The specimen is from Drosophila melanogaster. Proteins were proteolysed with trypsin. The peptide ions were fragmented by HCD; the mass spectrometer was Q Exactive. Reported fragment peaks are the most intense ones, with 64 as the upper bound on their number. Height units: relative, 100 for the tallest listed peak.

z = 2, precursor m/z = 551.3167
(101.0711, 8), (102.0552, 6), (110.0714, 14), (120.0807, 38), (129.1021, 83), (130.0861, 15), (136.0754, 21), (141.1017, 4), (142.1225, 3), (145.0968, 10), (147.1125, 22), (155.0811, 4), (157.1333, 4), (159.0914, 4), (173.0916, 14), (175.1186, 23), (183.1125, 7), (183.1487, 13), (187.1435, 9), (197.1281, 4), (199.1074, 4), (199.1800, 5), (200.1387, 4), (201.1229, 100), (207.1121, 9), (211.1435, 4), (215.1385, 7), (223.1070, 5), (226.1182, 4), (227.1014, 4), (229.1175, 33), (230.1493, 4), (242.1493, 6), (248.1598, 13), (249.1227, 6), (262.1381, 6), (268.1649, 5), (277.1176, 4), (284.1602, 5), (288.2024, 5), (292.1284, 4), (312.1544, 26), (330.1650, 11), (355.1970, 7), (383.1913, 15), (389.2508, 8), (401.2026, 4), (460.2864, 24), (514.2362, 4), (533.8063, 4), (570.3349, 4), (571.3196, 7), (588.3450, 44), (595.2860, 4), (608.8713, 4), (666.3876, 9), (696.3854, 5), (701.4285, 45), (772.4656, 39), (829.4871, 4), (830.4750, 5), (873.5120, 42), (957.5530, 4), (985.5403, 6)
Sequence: DLTALQATIR
Confidence: 99%
Mods: none | Formula: C47H84N14O16 | Error: -0.1 ppm | Matched intensity: 57% | Cleavages seen: 8 of 9 | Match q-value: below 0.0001 | Protein: ATP synthase subunit O, mitochondrial (ATPsynO, Q24439) | Measured neutral mass: 1100.619 Da
Fragment assignments:
201.1229 a2
701.4285 y6
588.3450 y5
873.5120 y8
772.4656 y7
229.1175 b2
312.1544 b3-18
460.2864 y4
175.1186 y1
383.1913 b4-18
173.0916 internal-TA
330.1650 b3
145.0968 internal-TA-28
187.1435 internal-LT-28
389.2508 y3
101.0711 imm(Q)
215.1385 internal-LT
571.3196 y5-17
242.1493 internal-LQ
288.2024 y2
197.1281 internal-LT-18
570.3349 y5-18
401.2026 b4
155.0811 internal-TA-18